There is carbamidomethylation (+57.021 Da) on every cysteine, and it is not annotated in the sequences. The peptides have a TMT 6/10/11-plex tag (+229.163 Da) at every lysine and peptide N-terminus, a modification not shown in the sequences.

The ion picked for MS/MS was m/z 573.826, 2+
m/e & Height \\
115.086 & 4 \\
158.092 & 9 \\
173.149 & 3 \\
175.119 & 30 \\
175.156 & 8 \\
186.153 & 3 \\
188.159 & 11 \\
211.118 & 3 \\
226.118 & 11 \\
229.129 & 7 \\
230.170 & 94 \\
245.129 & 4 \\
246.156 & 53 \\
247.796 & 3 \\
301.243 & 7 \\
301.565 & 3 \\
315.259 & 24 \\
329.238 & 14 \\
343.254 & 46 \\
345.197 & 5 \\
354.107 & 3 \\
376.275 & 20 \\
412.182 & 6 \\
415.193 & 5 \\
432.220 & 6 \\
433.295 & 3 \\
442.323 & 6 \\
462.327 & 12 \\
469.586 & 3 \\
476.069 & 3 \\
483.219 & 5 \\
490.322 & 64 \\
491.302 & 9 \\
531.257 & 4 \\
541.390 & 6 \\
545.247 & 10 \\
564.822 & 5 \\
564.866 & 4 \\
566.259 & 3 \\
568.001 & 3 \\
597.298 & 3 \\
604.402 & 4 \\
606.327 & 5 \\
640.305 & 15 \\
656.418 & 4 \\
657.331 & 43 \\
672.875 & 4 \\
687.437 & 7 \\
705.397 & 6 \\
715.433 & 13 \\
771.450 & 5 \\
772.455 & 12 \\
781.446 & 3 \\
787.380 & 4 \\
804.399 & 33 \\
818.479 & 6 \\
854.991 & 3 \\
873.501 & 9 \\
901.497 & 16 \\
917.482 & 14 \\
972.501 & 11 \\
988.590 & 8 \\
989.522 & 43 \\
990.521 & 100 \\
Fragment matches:
y1 +R: 175.119
y2 +A: 246.156
y4 +GE: 432.220
y6 +PQ: 657.331
y7 +F: 804.399
b1 +L: 343.254
b2 +F: 490.322
b4 +PQ: 715.433
b5 +G: 772.455
b6 +E: 901.497
y1-NH3: 158.092
y2-NH3: 229.129
y4-NH3: 415.193
y6-NH3: 640.305
y7-NH3: 787.380
a1: 315.259
a2: 462.327
a4: 687.437
a6: 873.501
precursor-H2O++: 564.822
internal PQ: 226.118
internal FP: 245.129
internal PQGE: 412.182
internal PQGEA: 483.219
whole tag: 230.170
Proposed peptides:
1. LFPQGEAR, 99%
Molecular formula: C49[13C]4H84N13[15N]O14 | Calculated monoisotopic mass: 1145.6396 Da | Matched intensity: 60% | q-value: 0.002 | Taxon: Mus musculus | Residues whose order the peaks leave open: P3-Q4

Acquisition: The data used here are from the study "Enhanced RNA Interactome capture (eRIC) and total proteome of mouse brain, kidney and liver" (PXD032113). Sample: Mus musculus. Sample details: strain: C57BL/6J; genotype: wild type. The protease used was trypsin. Note that the instrument was Orbitrap Fusion Lumos.